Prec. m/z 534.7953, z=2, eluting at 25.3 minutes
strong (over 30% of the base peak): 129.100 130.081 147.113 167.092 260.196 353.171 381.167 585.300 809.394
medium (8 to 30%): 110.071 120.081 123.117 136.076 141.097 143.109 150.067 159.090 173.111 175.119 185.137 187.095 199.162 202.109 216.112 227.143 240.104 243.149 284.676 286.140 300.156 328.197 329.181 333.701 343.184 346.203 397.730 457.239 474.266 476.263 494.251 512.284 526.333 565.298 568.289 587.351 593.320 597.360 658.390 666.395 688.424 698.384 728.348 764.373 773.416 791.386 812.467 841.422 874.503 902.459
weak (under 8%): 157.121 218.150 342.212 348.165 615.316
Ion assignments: imm. H at 110.071; y1 at 147.113; imm. W at 159.090; a1 at 167.092; y2 at 260.196; a2 at 353.171; b2 at 381.167; b3 at 494.251; b4 at 593.320; y6 at 688.424; b6-H2O at 791.386; b6 at 809.394; y7 at 874.503
ID: H(+57.02)WLVTDIK 0.75 or (+57.02)-HWLVTDIK 0.15
Source protein: Phosphatidylethanolamine-binding protein 4 (PEBP4, Q96S96); Residues: 112-119; Neutral mass: 1067.576 Da

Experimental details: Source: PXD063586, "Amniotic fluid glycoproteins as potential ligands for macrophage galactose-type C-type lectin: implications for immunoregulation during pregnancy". Sample species: Homo sapiens. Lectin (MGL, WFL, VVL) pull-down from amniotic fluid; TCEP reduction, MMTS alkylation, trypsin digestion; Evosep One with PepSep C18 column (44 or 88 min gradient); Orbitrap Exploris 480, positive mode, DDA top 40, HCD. Sample details: material: amniotic fluid. Proteins were digested with trypsin. Instrument used: Orbitrap Exploris 480.